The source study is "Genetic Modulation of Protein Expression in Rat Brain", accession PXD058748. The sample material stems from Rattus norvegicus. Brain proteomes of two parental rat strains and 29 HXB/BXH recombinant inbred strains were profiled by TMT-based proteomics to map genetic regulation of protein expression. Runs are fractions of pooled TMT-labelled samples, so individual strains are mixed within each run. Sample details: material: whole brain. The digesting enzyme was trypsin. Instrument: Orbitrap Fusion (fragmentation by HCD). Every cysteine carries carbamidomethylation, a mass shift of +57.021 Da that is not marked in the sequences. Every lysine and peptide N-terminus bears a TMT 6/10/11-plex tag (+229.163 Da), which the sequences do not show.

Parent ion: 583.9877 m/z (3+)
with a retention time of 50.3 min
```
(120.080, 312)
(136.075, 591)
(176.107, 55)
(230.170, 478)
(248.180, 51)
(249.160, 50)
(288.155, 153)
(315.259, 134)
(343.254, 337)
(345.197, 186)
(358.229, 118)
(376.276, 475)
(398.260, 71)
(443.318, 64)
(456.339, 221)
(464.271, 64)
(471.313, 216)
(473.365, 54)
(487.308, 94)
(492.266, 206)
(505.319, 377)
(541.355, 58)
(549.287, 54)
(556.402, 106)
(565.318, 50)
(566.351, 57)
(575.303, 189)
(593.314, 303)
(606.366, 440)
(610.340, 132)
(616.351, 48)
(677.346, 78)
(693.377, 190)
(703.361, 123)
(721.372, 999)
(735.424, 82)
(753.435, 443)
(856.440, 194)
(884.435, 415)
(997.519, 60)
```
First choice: DFTQYIFTEK
Assignment confidence: firm, 99%
Next best: none
Chemical formula: C77[13C]8H126N14[15N]2O23
Monoisotopic mass: 1748.9391 Da
Error: +1.2 ppm
Intensity explained: 75%
Backbone bonds with an ion: 9 of 9
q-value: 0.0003
Measured neutral mass: 1748.941 Da
Order not shown by the fragments: none
Fragment ions: 120.080 is imm. F, 136.075 is imm. Y, 230.170 is whole tag, 345.197 is b1, 376.276 is y1, 464.271 is a2, 487.308 is y2-H2O, 492.266 is b2, 505.319 is y2, 565.318 is a3, 575.303 is b3-H2O, 593.314 is b3, 606.366 is y3, 693.377 is a4, 703.361 is b4-H2O, 721.372 is b4, 735.424 is y4-H2O, 753.435 is y4, 856.440 is a5, 884.435 is b5, 997.519 is b6